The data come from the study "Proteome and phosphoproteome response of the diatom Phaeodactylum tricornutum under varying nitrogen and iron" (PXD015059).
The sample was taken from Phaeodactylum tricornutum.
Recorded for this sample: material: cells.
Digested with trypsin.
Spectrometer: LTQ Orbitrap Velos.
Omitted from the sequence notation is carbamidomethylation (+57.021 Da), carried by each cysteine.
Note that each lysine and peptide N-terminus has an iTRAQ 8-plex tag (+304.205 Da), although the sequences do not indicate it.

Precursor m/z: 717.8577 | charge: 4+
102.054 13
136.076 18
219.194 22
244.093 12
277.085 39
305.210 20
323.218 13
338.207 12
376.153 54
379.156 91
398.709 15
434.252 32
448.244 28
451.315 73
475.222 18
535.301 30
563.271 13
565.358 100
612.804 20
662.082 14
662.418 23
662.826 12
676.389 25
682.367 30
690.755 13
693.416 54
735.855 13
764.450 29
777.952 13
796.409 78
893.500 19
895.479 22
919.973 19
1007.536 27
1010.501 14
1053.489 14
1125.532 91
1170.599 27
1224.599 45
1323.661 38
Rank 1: ETFNVDDVVM(+15.99)EVYNEAQNK
Estimated confidence: almost certain, 99%
Chemical formula: C110[13C]14H194N30[15N]2O43S; Theoretical neutral mass: 2867.4109 Da; Explained intensity: 73%; Bonds covered: 16 of 18; From protein: H(+)-transporting two-sector ATPase (PTTT1_LOCUS9686, A0A8J9X105); Precursor neutral mass: 2867.402 Da; Order taken from the database: M10-V12
Fragment ions:
102.054 13 imm(E)
136.076 18 imm(Y)
219.194 22 unassigned
244.093 12 internal-NE
277.085 39 internal-M(+15.99)E
305.210 20 tag ion
323.218 13 unassigned
338.207 12 unassigned
376.153 54 internal-VM(+15.99)E
379.156 91 unassigned
398.709 15 unassigned
434.252 32 b1
448.244 28 unassigned
451.315 73 y1
475.222 18 internal-VVM(+15.99)E
535.301 30 b2
563.271 13 unassigned
565.358 100 y2
612.804 20 unassigned
662.082 14 unassigned
662.418 23 unassigned
662.826 12 unassigned
676.389 25 y3-NH3
682.367 30 b3
690.755 13 unassigned
693.416 54 y3
735.855 13 unassigned
764.450 29 y4
777.952 13 unassigned
796.409 78 b4
893.500 19 y5
895.479 22 b5
919.973 19 unassigned
1007.536 27 y6
1010.501 14 b6
1053.489 14 unassigned
1125.532 91 b7
1170.599 27 y7
1224.599 45 b8
1323.661 38 b9